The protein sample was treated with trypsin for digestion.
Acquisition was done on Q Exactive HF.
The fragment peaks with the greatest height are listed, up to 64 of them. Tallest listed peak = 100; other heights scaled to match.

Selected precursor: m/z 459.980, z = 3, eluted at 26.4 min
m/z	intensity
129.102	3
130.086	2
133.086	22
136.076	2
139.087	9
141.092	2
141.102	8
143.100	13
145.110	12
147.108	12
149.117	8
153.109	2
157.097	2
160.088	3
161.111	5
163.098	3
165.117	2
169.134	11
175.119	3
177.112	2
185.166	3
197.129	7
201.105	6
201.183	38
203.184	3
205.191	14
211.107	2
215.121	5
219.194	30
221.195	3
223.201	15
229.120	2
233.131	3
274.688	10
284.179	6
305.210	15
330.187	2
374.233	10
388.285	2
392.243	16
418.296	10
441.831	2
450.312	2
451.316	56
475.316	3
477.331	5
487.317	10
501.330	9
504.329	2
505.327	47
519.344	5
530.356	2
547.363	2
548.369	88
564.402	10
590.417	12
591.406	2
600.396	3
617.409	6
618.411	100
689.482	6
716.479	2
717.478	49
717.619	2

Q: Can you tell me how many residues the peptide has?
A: Residues: 7.

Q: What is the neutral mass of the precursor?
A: That works out to 1376.918 Da: (m/z − 1.00728) × 3.

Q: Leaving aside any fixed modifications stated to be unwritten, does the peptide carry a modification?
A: Yes; an iTRAQ 8-plex tag on the N-terminus and an iTRAQ 8-plex tag on K7.

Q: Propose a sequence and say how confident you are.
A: [iTRAQ8plex]-SLLVIPK[iTRAQ8plex]
Assignment confidence: very strong

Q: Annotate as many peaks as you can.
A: 618.411 = b3+; 548.369 = y2+; 451.316 = y1+; 717.478 = b4+; 505.327 = b2+; 392.243 = b1+; 305.210 = cleaved tag; 590.417 = a3+; 274.688 = y2++; 487.317 = b2-H2O+; 689.482 = a4+; 477.331 = a2+; 600.396 = b3-H2O+; 530.356 = y2-H2O+